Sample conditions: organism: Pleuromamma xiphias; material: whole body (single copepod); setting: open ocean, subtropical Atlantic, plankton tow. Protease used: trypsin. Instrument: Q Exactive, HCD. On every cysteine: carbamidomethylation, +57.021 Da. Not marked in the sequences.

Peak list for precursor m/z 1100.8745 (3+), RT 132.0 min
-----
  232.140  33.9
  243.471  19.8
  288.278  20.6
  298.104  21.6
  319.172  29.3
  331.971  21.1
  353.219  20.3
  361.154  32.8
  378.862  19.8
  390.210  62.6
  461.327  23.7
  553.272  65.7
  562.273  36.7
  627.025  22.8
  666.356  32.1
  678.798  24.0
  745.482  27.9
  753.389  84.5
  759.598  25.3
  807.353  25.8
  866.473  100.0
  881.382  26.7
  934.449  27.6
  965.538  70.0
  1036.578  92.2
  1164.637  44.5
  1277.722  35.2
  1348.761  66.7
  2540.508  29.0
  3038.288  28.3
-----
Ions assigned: 232.140 is y2; 319.172 is y3; 361.154 is b3; 390.210 is y4; 553.272 is y5; 666.356 is y6; 753.389 is y7; 866.473 is y8; 881.382 is b7; 965.538 is y9; 1036.578 is y10; 1164.637 is y11; 1277.722 is y12; 1348.761 is y13
Proposed sequence: MTQIMFETFNMPAM[Oxidation]YVAIQAVLSLYASGR as its M+1 isotope (confidence 45%); MTQIMFETFNM[Oxidation]PAMYVAIQAVLSLYASGR as its M+1 isotope (confidence 40%); MTQIM[Oxidation]FETFNMPAMYVAIQAVLSLYASGR as its M+1 isotope (confidence 10%)
Same sequence; the site is what is uncertain.
Neutral mass: 3299.602 Da (M+1 peak)